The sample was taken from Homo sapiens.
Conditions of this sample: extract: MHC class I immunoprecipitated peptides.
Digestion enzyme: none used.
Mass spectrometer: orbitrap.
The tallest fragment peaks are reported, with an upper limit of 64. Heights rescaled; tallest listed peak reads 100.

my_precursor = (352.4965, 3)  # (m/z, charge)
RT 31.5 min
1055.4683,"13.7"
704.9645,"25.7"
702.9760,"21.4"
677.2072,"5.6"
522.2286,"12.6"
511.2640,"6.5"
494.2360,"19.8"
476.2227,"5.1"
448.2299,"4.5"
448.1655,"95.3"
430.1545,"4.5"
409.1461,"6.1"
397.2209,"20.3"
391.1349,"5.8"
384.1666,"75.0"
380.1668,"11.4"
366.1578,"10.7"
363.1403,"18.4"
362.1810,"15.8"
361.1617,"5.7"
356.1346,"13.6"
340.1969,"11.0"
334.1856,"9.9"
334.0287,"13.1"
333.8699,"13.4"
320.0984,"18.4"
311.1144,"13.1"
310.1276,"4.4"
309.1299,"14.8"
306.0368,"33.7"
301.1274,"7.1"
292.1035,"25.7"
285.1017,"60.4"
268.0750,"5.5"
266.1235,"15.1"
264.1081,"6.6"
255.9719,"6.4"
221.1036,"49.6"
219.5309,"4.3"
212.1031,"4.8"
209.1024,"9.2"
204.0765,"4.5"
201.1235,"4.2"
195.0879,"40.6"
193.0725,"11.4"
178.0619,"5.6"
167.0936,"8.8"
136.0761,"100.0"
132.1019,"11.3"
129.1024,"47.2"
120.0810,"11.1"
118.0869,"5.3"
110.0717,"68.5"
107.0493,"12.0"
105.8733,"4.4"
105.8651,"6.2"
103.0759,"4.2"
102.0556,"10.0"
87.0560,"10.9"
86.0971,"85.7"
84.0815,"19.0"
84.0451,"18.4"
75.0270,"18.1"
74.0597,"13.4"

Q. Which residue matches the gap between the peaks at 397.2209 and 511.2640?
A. Delta = 114.0431; match: asparagine (N) (residue mass 114.0429).

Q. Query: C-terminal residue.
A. Leucine or isoleucine, i.e. L/I.

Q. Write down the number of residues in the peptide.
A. Number of residues: 9.

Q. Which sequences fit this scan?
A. M[+15.9949]HYPNGHAI - secure, 99%

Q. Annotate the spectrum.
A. 86.10 is Imm-L/I | 87.06 is Imm-N | 110.07 is Imm-H | 132.10 is y1 | 136.08 is Imm-Y | 221.10 is b2-CH4SO | 264.11 is b4-H2O++ | 266.12 is int. GHA | 285.10 is b2 | 309.13 is int. NGH | 340.20 is y3 | 380.17 is int. NGHA | 384.17 is b3-CH4SO | 397.22 is y4 | 430.15 is b3-H2O | 448.17 is b3 | 494.24 is y5-NH3 | 511.26 is y5 | 1055.47 is precursor